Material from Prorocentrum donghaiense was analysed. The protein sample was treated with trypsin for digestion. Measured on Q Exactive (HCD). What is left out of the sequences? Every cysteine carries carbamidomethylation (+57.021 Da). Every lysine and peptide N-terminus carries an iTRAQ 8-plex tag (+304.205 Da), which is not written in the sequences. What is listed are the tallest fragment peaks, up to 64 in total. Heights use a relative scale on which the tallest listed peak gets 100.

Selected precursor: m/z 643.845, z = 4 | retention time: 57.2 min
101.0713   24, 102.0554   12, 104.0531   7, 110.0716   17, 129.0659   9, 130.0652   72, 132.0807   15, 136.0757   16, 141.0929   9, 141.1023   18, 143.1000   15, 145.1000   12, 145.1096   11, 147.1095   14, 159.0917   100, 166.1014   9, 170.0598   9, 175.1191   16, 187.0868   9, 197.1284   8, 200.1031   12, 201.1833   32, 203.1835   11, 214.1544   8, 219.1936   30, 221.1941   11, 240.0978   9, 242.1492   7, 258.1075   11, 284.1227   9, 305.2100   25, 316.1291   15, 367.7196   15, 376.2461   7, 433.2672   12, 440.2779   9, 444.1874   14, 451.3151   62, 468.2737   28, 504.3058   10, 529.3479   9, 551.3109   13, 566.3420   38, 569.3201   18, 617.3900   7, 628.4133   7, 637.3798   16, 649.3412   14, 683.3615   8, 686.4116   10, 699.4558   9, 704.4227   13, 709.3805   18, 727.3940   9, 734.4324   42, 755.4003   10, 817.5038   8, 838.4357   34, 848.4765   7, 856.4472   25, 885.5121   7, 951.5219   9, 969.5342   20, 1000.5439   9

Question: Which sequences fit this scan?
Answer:
1) YTWTIWEQIAQNPADK, almost certain

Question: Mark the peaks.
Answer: 101.0713 Q immonium, 102.0554 E immonium, 136.0757 Y immonium, 159.0917 W immonium, 200.1031 internal-AQ, 214.1544 internal-QI-CO, 240.0978 internal-EQ-H2O, 242.1492 internal-QI, 258.1075 internal-EQ, 284.1227 internal-PAD, 305.2100 tag ion, 316.1291 internal-WE, 367.7196 y_4++, 440.2779 a_1, 444.1874 internal-WEQ, 451.3151 y_1, 468.2737 b_1, 551.3109 b_2-H2O, 566.3420 y_2, 569.3201 b_2, 637.3798 y_3, 709.3805 y_10++, 734.4324 y_4, 755.4003 b_3, 838.4357 b_4-H2O, 848.4765 y_5, 856.4472 b_4, 951.5219 b_5-H2O, 969.5342 b_5

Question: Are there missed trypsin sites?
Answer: Count: 0.

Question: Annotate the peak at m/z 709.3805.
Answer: You are looking at y_10++ at m/z 709.3805, which corresponds to the last 10 residues (EQIAQNPADK), charge 2+.